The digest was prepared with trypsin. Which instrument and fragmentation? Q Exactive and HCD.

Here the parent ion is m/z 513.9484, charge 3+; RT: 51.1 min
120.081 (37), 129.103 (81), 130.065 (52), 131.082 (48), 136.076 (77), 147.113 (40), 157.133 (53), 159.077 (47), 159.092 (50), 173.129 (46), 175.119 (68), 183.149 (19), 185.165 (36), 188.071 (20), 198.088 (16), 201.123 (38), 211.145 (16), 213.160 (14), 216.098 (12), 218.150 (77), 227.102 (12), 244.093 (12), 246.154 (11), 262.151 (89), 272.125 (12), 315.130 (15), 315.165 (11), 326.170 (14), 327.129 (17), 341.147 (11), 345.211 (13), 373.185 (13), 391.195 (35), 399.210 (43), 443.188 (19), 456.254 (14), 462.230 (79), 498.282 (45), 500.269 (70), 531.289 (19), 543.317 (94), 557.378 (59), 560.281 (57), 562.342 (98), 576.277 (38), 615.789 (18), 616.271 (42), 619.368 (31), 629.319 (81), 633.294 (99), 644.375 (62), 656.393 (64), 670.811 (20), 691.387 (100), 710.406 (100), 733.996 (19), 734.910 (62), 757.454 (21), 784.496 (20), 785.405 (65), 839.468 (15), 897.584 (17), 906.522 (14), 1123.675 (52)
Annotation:
| m/z | ion |
|---|---|
| 129.103 | y1-H2O |
| 131.082 | a2 |
| 147.113 | y1 |
| 159.077 | b2 |
| 198.088 | b3-H2O |
| 201.123 | y2-NH3 |
| 216.098 | b3 |
| 218.150 | y2 |
| 315.165 | y3-H2O |
| 326.170 | int PID |
| 341.147 | int NPE |
| 543.317 | y5 |
| 562.342 | y10^2 |
| 619.368 | y11^2 |
| 656.393 | y6 |
| 691.387 | y13^2 |
| 734.910 | y14^2 |
| 784.496 | y7 |
| 897.584 | y8 |
| 1123.675 | y10 |
First choice: ASGSNPELKLPIDAK
Confidence: confident, 99%
Other contenders: none found
Molecular formula: C67H114N18O23
Calculated mass: 1538.8304 Da
Precursor mass error: -4.6 ppm
Share of listed intensity explained: 35%
Bond coverage: 11 of 14
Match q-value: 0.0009
Order taken from the database: P6-E7, P11-D13